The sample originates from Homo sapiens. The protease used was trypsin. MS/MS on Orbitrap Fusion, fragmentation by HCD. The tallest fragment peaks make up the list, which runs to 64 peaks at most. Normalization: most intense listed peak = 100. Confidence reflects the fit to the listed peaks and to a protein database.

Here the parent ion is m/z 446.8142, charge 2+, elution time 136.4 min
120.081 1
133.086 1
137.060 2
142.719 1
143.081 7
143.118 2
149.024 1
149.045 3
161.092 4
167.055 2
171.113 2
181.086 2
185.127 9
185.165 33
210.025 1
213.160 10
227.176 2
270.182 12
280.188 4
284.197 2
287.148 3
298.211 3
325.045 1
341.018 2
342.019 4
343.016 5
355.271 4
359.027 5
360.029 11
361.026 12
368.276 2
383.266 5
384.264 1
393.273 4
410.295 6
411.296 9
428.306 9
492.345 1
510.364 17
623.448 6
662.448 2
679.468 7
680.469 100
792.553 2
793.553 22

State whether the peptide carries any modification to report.
Yes, it carries a heavy SILAC label on R8.

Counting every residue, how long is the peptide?
8 residues.

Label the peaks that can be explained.
143.118 is internal-LG-CO; 171.113 is internal-LG; 185.127 is y1; 185.165 is a2; 213.160 is b2; 227.176 is internal-LL; 270.182 is b3; 284.197 is internal-LGL; 298.211 is y2; 355.271 is a4; 383.266 is b4; 411.296 is y3; 510.364 is y4; 623.448 is y5; 680.469 is y6; 793.553 is y7

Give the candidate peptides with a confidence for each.
#1 VLGLVLLR[Label:13C(6)15N(4)], 99%

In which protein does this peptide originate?
Small nuclear ribonucleoprotein-associated proteins B and B' (SNRPB, P14678), residues 66 to 73 (other genes whose proteins hold it: 2).

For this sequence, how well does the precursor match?
-0.7 ppm, based on a calculated m/z of 446.8145.

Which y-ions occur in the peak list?
y1, y2, y3, y4, y5, y6 and y7.

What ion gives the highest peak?
The signal at m/z 680.469 is annotated y6: the last 6 residues (GLVLLR), charge 1+.